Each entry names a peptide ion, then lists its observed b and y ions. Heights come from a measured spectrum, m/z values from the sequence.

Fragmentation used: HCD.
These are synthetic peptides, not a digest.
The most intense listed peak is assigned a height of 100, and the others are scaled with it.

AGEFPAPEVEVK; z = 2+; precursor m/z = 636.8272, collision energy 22
(129.066) 5 "b2",
(147.113) 2 "y1",
(246.181) 2 "y2",
(258.108) 29 "b3",
(350.697) 1 "y6^2",
(375.224) 2 "y3",
(405.177) 31 "b4",
(434.742) 17 "y8^2",
(474.292) 1 "y4",
(502.230) 3 "b5",
(508.277) 23 "y9^2",
(572.798) 1 "y10^2",
(573.267) 5 "b6",
(601.309) 1 "y11^2",
(700.388) 11 "y6",
(771.425) 6 "y7",
(799.362) 1 "b8",
(868.477) 100 "y8",
(898.430) 1 "b9",
(1015.546) 7 "y9",
(1027.473) 2 "b10",
(1126.542) 2 "b11",
(1144.589) 1 "y10"

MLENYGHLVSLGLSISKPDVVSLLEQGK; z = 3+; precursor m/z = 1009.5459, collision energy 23
(147.113) 10 "y1",
(204.134) 17 "y2",
(245.132) 15 "b2",
(332.193) 13 "y3",
(374.174) 8 "b3",
(461.235) 12 "y4",
(488.217) 8 "b4",
(574.320) 5 "y5",
(657.829) 9 "b12^2",
(700.393) 20 "y13^2",
(757.887) 9 "b14^2",
(774.436) 7 "y7",
(845.361) 10 "b7",
(857.945) 7 "b16^2",
(885.504) 14 "y17^2",
(958.445) 17 "b8",
(985.562) 18 "y19^2",
(1028.033) 6 "b19^2",
(1035.096) 13 "y20^2",
(1057.514) 21 "b9",
(1091.638) 22 "y21^2",
(1144.546) 10 "b10",
(1160.168) 13 "y22^2",
(1184.652) 100 "y11",
(1188.678) 25 "y23^2",
(1257.630) 9 "b11",
(1270.210) 7 "y24^2",
(1314.651) 9 "b12",
(1327.232) 11 "y25^2",
(1348.222) 7 "b25^2",
(1391.753) 12 "y26^2",
(1399.779) 13 "y13",
(1427.735) 13 "b13",
(1514.767) 8 "b14",
(1627.851) 7 "b15",
(1714.883) 7 "b16"

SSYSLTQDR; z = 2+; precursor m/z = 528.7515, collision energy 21
(175.071) 28 "b2",
(175.119) 4 "y1",
(290.146) 10 "y2",
(338.135) 13 "b3",
(418.204) 20 "y3",
(425.167) 16 "b4",
(441.719) 91 "y7^2",
(485.235) 6 "y8^2",
(519.252) 94 "y4",
(538.251) 8 "b5",
(632.336) 42 "y5",
(639.298) 3 "b6",
(719.368) 100 "y6",
(767.357) 2 "b7",
(882.432) 45 "y7",
(969.464) 2 "y8"

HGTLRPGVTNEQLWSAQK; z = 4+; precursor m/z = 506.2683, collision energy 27
(147.113) 9 "y1",
(195.088) 3 "b2",
(217.124) 1 "y4^2",
(275.171) 5 "y2",
(283.164) 2 "b5^2",
(310.164) 7 "y5^2",
(346.208) 8 "y3",
(360.201) 2 "b7^2",
(366.706) 3 "y6^2",
(388.204) 9 "b11^3",
(409.735) 24 "b8^2",
(430.890) 1 "b12^3",
(433.241) 44 "y4",
(460.259) 15 "b9^2",
(468.585) 2 "b13^3",
(495.256) 3 "y8^2",
(517.281) 67 "b10^2",
(530.611) 3 "b14^3",
(565.320) 3 "b5",
(581.802) 60 "b11^2",
(619.320) 77 "y5",
(645.831) 100 "b12^2",
(702.373) 27 "b13^2",
(719.395) 1 "b7",
(732.404) 36 "y6",
(818.463) 2 "b8",
(860.462) 4 "y7"

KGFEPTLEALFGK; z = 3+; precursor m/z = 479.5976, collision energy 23
(147.113) 2 "y1",
(186.124) 1 "b2",
(204.134) 20 "y2",
(231.621) 1 "b4^2",
(232.647) 3 "y4^2",
(268.166) 6 "y5^2",
(280.147) 3 "b5^2",
(330.671) 17 "b6^2",
(332.687) 5 "y6^2",
(333.192) 4 "b3",
(351.203) 35 "y3",
(387.213) 3 "b7^2",
(389.229) 23 "y7^2",
(439.753) 1 "y8^2",
(451.735) 12 "b8^2",
(462.235) 28 "b4",
(464.287) 32 "y4",
(487.253) 9 "b9^2",
(488.279) 9 "y9^2",
(535.324) 73 "y5",
(543.795) 2 "b10^2",
(559.287) 5 "b5",
(617.329) 2 "b11^2",
(645.840) 1 "b12^2",
(660.335) 77 "b6",
(664.366) 100 "y6",
(773.419) 36 "b7",
(777.451) 30 "y7",
(878.498) 3 "y8",
(902.462) 12 "b8",
(973.499) 7 "b9",
(975.551) 1 "y9",
(1086.583) 1 "b10"

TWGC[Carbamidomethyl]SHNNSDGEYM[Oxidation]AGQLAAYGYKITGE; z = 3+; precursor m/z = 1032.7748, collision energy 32
(148.060) 22 "y1",
(205.082) 23 "y2",
(288.134) 23 "b2",
(306.130) 25 "y3",
(547.309) 39 "y5",
(673.247) 25 "b12^2",
(710.372) 9 "y6",
(754.778) 23 "b13^2",
(767.393) 100 "y7",
(828.296) 9 "b14^2",
(843.320) 8 "b7",
(892.325) 10 "b16^2",
(930.457) 50 "y8",
(956.355) 18 "b17^2",
(1001.494) 66 "y9",
(1012.897) 8 "b18^2",
(1072.531) 89 "y10",
(1159.422) 25 "b10",
(1185.615) 32 "y11",
(1345.486) 37 "b12",
(1370.695) 8 "y13",
(1441.732) 7 "y14"

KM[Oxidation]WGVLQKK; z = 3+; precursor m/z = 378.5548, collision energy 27
(147.113) 13 "y1",
(202.137) 2 "y3^2",
(231.612) 1 "b3^2",
(258.679) 39 "y4^2",
(260.123) 5 "b4^2",
(275.208) 33 "y2",
(276.138) 4 "b2",
(308.213) 5 "y5^2",
(309.657) 1 "b5^2",
(336.724) 3 "y6^2",
(366.199) 1 "b6^2",
(403.266) 39 "y3",
(429.763) 8 "y7^2",
(462.217) 6 "b3",
(494.276) 1 "b8^2",
(503.281) 19 "y8^2",
(516.350) 100 "y4",
(519.238) 56 "b4",
(615.419) 7 "y5",
(618.307) 37 "b5",
(672.440) 12 "y6",
(731.391) 3 "b6",
(858.520) 1 "y7"

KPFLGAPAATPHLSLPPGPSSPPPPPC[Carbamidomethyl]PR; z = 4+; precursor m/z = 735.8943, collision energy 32
(175.119) 6 "y1",
(226.155) 7 "b2",
(265.131) 2 "y4^2",
(272.168) 5 "b5^2",
(272.172) 5 "y2",
(313.658) 10 "y5^2",
(362.184) 38 "y6^2",
(373.223) 1 "b3",
(410.710) 48 "y7^2",
(427.250) 1 "b9^2",
(459.237) 100 "y8^2",
(486.307) 2 "b4",
(502.753) 2 "y9^2",
(529.255) 5 "y4",
(543.329) 1 "b5",
(584.998) 3 "b18^3",
(594.830) 8 "b12^2",
(614.366) 9 "b6",
(626.308) 18 "y5",
(651.372) 8 "b13^2",
(694.888) 17 "b14^2",
(720.359) 4 "y14^2",
(720.374) 4 "y21^3",
(723.361) 48 "y6",
(751.430) 40 "b15^2",
(772.423) 3 "b24^3",
(799.956) 12 "b16^2",
(820.413) 70 "y7",
(820.417) 70 "y16^2",
(876.993) 33 "b18^2",
(917.466) 40 "y8",
(945.488) 2 "y18^2",
(954.541) 9 "b10",
(969.036) 3 "b20^2",
(1012.552) 7 "b21^2",
(1044.538) 2 "y20^2",
(1091.530) 4 "y10",
(1245.604) 2 "y12",
(1388.769) 2 "b14",
(1501.853) 23 "b15"

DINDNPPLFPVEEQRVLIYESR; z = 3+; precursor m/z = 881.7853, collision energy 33
(175.119) 4 "y1",
(229.118) 9 "b2",
(262.151) 17 "y2",
(343.161) 5 "b3",
(391.194) 1 "y3",
(458.188) 6 "b4",
(554.257) 2 "y4",
(572.231) 3 "b5",
(582.330) 6 "y9^2",
(646.852) 4 "y10^2",
(667.341) 2 "y5",
(711.373) 2 "y11^2",
(760.907) 2 "y12^2",
(780.425) 3 "y6",
(809.433) 45 "y13^2",
(879.493) 3 "y7",
(882.968) 22 "y14^2",
(939.510) 10 "y15^2",
(988.036) 62 "y16^2",
(1036.562) 100 "y17^2",
(1093.584) 16 "y18^2",
(1151.097) 6 "y19^2",
(1163.653) 2 "y9",
(1208.119) 3 "y20^2",
(1292.696) 1 "y10",
(1617.859) 1 "y13"

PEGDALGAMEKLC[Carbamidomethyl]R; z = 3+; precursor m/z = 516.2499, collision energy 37
(175.119) 17 "y1",
(227.103) 16 "b2",
(284.124) 8 "b3",
(288.668) 4 "y4^2",
(335.150) 15 "y2",
(353.189) 1 "y5^2",
(399.151) 18 "b4",
(418.710) 9 "y6^2",
(448.234) 36 "y3",
(454.228) 8 "y7^2",
(470.188) 16 "b5",
(482.739) 17 "y8^2",
(539.281) 11 "y9^2",
(574.799) 7 "y10^2",
(576.329) 45 "y4",
(583.272) 3 "b6",
(632.313) 1 "y11^2",
(640.294) 7 "b7",
(660.824) 7 "y12^2",
(705.371) 48 "y5",
(711.331) 6 "b8",
(725.345) 5 "y13^2",
(836.412) 38 "y6",
(907.449) 20 "y7",
(964.470) 100 "y8",
(1077.554) 16 "y9",
(1148.591) 3 "y10"